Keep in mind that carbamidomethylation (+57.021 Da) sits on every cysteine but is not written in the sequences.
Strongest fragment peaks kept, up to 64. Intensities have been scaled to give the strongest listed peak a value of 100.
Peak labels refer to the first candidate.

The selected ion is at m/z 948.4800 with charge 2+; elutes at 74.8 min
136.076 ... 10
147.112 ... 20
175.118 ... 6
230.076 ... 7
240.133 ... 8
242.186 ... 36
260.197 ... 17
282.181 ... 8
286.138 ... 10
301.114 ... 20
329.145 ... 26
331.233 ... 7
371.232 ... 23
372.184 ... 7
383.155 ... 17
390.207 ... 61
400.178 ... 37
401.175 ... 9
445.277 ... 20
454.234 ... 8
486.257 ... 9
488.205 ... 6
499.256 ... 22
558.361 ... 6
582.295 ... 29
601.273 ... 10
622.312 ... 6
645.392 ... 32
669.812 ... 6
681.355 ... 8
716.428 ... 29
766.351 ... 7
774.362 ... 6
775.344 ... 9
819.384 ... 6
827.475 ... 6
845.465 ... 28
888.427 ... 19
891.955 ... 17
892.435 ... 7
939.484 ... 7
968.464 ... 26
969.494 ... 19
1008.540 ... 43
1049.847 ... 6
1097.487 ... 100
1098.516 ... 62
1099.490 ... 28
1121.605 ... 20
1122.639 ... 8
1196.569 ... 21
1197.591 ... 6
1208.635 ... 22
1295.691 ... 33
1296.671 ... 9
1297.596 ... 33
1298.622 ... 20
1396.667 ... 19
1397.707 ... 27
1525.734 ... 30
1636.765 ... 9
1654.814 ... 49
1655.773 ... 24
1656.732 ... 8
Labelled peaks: 147.11 is y1 +K | 260.20 is y2 +L | 331.23 is y3 +A | 445.28 is y4 +N | 558.36 is y5 +L | 645.39 is y6 +S | 716.43 is y7 +A | 845.47 is y8 +E | 1008.54 is y9 +Y | 1121.61 is y10 +L | 1208.64 is y11 +S | 1295.69 is y12 +S | 1525.73 is y14 +DD | 242.19 is b2 +LK | 371.23 is b3 +E | 486.26 is b4 +D | 601.27 is b5 +D | 775.34 is b7 +SS | 888.43 is b8 +L | 669.81 is b12(2+) | 1636.77 is b15 +LNA | 819.38 is y15-NH3(2+) | 774.36 is b14-H2O(2+) | 939.48 is parent-H2O(2+) | 136.08 is immonium Y
Best match: LKEDDSSLYEASLNALK
Probability correct: 99%
Lower-ranked matches: none
Chemical formula: C82H134N20O31; Monoisotopic mass: 1894.9524 Da; Precursor mass error: -3.7 ppm; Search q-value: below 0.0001; From protein: 26S proteasome regulatory subunit RPN1 (RPN1, P38764); Position in protein: 56-72; Taxon: Saccharomyces cerevisiae; Order not fixed by the main ion series: L1-K2

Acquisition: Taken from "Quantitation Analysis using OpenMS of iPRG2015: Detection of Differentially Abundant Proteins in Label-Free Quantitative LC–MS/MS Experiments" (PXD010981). Derived from Saccharomyces cerevisiae. Sample conditions: strain: S288c (ATCC 204508); material: tryptic digest of whole cells with spiked-in protein digests; spike-in mixture: sample 1. The protease here was trypsin. Mass spectrometer Q Exactive, fragmentation HCD.